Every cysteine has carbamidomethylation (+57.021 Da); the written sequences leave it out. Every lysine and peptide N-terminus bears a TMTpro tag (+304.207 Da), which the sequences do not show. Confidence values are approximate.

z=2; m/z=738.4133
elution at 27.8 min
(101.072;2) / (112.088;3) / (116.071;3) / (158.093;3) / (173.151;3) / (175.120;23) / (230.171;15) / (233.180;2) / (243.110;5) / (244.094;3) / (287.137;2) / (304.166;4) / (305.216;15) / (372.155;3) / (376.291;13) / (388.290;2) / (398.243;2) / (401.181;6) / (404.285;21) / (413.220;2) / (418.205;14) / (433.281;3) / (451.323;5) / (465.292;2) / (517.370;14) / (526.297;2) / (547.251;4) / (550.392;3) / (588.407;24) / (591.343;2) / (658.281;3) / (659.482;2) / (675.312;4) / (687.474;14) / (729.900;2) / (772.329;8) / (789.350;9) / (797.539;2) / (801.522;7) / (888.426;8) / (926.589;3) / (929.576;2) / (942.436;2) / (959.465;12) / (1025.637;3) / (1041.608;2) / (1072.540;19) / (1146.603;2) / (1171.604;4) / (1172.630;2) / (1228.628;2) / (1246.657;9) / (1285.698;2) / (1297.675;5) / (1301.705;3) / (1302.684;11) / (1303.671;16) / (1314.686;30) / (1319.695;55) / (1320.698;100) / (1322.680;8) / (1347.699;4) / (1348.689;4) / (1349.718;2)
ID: VLAVNQENER - 0.99
Modifications: only the fixed ones | Theoretical neutral mass: 1474.8064 Da | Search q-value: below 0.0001 | Protein: Alpha-actinin-2 (Actn2, Q9JI91) | Protein's organism: Mus musculus
Assignments:
m/z 175.120: y1
m/z 304.166: y2
m/z 418.205: y3
m/z 547.251: y4
m/z 675.312: y5
m/z 789.350: y6
m/z 888.426: y7
m/z 959.465: y8
m/z 1072.540: y9
m/z 404.285: b1
m/z 517.370: b2
m/z 588.407: b3
m/z 687.474: b4
m/z 801.522: b5
m/z 929.576: b6
m/z 1301.705: b9
m/z 158.093: y1-17
m/z 287.137: y2-17
m/z 401.181: y3-17
m/z 658.281: y5-17
m/z 772.329: y6-17
m/z 942.436: y8-17
m/z 1041.608: b7-17
m/z 376.291: a1
m/z 659.482: a4
m/z 729.900: precursor-17^2
m/z 372.155: int NQE
m/z 398.243: int LAVN
m/z 413.220: int AVNQ
m/z 101.072: Q immonium
m/z 112.088: R-17 immonium
m/z 305.216: intact tag

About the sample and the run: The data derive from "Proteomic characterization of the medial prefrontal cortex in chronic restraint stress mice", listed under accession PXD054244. Species sampled: Mus musculus. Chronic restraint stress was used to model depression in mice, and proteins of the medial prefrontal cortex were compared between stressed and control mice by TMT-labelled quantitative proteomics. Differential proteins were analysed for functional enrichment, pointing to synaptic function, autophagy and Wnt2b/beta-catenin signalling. Conditions of this sample: material: medial prefrontal cortex. Peptides were generated by digestion with trypsin. Spectrometer: Orbitrap Fusion Lumos.